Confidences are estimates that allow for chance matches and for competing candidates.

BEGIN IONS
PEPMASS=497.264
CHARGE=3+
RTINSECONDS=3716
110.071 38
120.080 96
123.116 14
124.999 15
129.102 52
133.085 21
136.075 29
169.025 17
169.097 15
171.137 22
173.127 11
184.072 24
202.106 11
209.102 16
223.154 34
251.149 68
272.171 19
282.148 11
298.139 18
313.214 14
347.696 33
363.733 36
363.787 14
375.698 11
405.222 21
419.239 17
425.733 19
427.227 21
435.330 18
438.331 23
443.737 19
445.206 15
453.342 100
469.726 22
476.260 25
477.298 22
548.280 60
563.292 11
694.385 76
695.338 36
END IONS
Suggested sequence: HLPAEFTPAVHASL
Confidence: 90%
Modifications: none | Elemental formula: C69H104N18O19 | Theoretical neutral mass: 1488.7725 Da | Share of listed intensity explained: 49% | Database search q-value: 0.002 | Protein's organism: Homo sapiens | Precursor neutral mass: 1488.770 Da | Residues the ladder does not order: H1-L2, P3-A4, F6-T7, P8-V10, H11-L14
Peak labels:
mz,ion
120.08,F immonium
694.39,y7
251.15,b2
548.28,b5
110.07,H immonium
223.15,a2
347.70,y7(2+)
476.26,internal PAVHA
405.22,internal PAVH
427.23,y4
298.14,internal PAE
419.24,b4
209.10,internal HA
445.21,internal PAEF
169.10,internal PA
563.29,internal PAVHAS

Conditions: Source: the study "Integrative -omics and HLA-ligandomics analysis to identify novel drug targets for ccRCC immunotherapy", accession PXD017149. Taxon: Homo sapiens. Sample details: material: tumor tissue; clinical group: clear cell renal cell carcinoma; extract: HLA class II peptides (Tü39 and L243 immunoprecipitation). No protease was used to prepare these peptides. Fragmentation: HCD; instrument: LTQ Orbitrap.